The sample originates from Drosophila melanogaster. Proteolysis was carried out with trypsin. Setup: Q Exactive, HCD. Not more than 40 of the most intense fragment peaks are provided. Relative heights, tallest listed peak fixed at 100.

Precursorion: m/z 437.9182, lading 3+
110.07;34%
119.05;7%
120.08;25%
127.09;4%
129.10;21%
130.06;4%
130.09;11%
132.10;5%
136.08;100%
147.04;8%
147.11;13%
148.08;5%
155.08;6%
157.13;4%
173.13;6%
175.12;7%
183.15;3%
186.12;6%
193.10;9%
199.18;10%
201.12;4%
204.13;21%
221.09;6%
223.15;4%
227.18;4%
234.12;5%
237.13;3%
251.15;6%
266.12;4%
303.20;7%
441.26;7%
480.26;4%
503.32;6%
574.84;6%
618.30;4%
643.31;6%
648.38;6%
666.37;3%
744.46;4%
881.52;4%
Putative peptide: YGPLHQISLVGK
Conf.: almost certain
Not ruled out: n/a
Modified residues: none; Calculated mass: 1310.7347 Da; Explained intensity: 71%; Cleavages seen: 8 of 11; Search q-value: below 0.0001; Protein: Uncharacterized protein, isoform B (Dmel\CG10600, B7YZX6); Taxon: Drosophila melanogaster; Observed mass: 1310.733 Da; Order not shown by the fragments: P3-L4, Q6-I7, S8-L9
Annotation:
m/z 136.08: Imm-Y
m/z 110.07: Imm-H
m/z 204.13: y2
m/z 129.10: y1-H2O
m/z 147.11: y1
m/z 130.09: y1-NH3
m/z 193.10: a2
m/z 303.20: y3
m/z 441.26: y8++
m/z 251.15: internal LH
m/z 221.09: b2
m/z 574.84: y11++
m/z 186.12: y2-H2O
m/z 155.08: internal GP
m/z 503.32: y5
m/z 173.13: internal IS-CO
m/z 223.15: internal LH-CO
m/z 201.12: internal IS
m/z 881.52: y8
m/z 744.46: y7
m/z 127.09: internal GP-CO
m/z 266.12: internal HQ